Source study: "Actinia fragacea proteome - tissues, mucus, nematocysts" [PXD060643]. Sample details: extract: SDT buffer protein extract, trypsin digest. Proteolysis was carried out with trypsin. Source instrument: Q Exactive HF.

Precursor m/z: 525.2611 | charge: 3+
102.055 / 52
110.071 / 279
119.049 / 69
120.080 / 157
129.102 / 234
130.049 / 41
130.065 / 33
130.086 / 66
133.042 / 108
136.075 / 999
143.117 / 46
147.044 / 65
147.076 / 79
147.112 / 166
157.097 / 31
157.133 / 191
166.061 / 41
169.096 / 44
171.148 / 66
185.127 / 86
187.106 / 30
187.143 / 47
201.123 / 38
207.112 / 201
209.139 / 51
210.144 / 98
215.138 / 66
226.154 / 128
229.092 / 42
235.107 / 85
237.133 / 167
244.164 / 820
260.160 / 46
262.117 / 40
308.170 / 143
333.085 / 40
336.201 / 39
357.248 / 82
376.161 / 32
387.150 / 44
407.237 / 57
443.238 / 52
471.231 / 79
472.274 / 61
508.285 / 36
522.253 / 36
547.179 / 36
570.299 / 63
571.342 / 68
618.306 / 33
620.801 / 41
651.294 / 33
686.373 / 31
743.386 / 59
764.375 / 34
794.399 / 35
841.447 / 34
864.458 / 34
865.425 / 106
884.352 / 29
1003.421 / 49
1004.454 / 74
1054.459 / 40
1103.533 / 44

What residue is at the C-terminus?
The residue is lysine (K).

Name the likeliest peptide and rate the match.
- YAVHVTC(cam)GDVDIPK 99%

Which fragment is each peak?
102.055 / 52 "unassigned"
110.071 / 279 "imm H"
119.049 / 69 "unassigned"
120.080 / 157 "unassigned"
129.102 / 234 "y1-H2O+"
130.049 / 41 "unassigned"
130.065 / 33 "unassigned"
130.086 / 66 "y1-NH3+"
133.042 / 108 "imm C(cam)"
136.075 / 999 "imm Y"
143.117 / 46 "unassigned"
147.044 / 65 "unassigned"
147.076 / 79 "unassigned"
147.112 / 166 "y1+"
157.097 / 31 "unassigned"
157.133 / 191 "unassigned"
166.061 / 41 "unassigned"
169.096 / 44 "unassigned"
171.148 / 66 "unassigned"
185.127 / 86 "unassigned"
187.106 / 30 "unassigned"
187.143 / 47 "unassigned"
201.123 / 38 "VT internal"
207.112 / 201 "a2+"
209.139 / 51 "VH-CO internal"
210.144 / 98 "unassigned"
215.138 / 66 "unassigned"
226.154 / 128 "y2-H2O+"
229.092 / 42 "unassigned"
235.107 / 85 "b2+"
237.133 / 167 "VH internal"
244.164 / 820 "y2+"
260.160 / 46 "unassigned"
262.117 / 40 "unassigned"
308.170 / 143 "AVH internal"
333.085 / 40 "C(cam)GD internal"
336.201 / 39 "VHV internal"
357.248 / 82 "y3+"
376.161 / 32 "unassigned"
387.150 / 44 "GDVD internal"
407.237 / 57 "AVHV internal"
443.238 / 52 "a4+"
471.231 / 79 "b4+"
472.274 / 61 "y4+"
508.285 / 36 "unassigned"
522.253 / 36 "unassigned"
547.179 / 36 "unassigned"
570.299 / 63 "b5+"
571.342 / 68 "y5+"
618.306 / 33 "unassigned"
620.801 / 41 "y11++"
651.294 / 33 "unassigned"
686.373 / 31 "y6+"
743.386 / 59 "y7+"
764.375 / 34 "unassigned"
794.399 / 35 "unassigned"
841.447 / 34 "unassigned"
864.458 / 34 "unassigned"
865.425 / 106 "unassigned"
884.352 / 29 "unassigned"
1003.421 / 49 "b9+"
1004.454 / 74 "y9+"
1054.459 / 40 "unassigned"
1103.533 / 44 "y10+"

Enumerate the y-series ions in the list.
y1, y2, y3, y4, y5, y6, y7, y9, y10 and y11.

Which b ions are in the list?
b2, b4, b5 and b9.

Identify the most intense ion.
Ion: imm Y. m/z: 136.075. Corresponds to the immonium ion of tyrosine.

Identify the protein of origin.
Filamin-A-like (LOC116305872, A0A6P8IWE9, Actinia tenebrosa), residues 627 to 640.